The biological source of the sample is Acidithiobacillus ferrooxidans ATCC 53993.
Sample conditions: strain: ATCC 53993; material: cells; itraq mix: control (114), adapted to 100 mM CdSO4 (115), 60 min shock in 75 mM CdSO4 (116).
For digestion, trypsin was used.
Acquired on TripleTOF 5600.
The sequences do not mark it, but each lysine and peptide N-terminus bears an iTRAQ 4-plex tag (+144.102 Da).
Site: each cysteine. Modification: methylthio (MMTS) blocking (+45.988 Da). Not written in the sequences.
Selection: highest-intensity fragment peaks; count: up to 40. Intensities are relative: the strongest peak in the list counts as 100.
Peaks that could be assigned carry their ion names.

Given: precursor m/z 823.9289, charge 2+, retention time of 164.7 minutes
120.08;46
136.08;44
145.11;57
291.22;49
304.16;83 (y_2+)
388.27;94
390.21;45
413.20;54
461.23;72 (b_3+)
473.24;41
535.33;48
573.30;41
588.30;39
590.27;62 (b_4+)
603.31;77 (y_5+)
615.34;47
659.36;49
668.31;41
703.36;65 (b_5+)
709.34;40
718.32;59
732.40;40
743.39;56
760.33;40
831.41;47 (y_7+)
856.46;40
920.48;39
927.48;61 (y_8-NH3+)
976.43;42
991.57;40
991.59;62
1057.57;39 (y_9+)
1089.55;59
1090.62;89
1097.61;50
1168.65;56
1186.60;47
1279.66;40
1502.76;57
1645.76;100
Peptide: NMAELIIDAIDER [99%]
Modified residues: only the fixed ones
Calculated mass: 1645.8467 Da
Precursor mass error: -2.1 ppm
Intensity explained: 23%
Bonds covered: 6 of 12
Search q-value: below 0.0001
Measured neutral mass: 1645.843 Da